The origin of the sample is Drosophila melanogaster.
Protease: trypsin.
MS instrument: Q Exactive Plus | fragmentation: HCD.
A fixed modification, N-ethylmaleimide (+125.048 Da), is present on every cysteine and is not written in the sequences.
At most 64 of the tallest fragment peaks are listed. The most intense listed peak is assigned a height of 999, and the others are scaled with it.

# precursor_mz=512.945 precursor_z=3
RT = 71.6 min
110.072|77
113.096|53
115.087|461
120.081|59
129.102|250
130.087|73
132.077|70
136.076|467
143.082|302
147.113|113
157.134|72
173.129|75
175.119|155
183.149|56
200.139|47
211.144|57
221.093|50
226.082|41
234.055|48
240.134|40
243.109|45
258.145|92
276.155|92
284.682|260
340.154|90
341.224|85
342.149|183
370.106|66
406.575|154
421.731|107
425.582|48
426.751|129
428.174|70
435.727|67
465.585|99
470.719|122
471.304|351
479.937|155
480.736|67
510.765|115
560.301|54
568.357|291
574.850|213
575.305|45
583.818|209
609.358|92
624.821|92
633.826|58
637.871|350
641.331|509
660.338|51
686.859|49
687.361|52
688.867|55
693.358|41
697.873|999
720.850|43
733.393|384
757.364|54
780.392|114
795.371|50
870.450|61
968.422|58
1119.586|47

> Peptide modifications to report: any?
Negative.

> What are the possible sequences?
1. AALDQLRQEHVEK, probability 0.90

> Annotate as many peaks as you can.
110.072	imm H
115.087	a2
129.102	y1-H2O
130.087	y1-NH3
143.082	b2
147.113	y1
258.145	y2-H2O
276.155	y2
465.585	y11+++
575.305	y9-NH3++
583.818	y9++
641.331	y5
686.859	b12-H2O++
687.361	b12-H2O++ iso1
688.867	y11-H2O++
697.873	y11++
733.393	y12++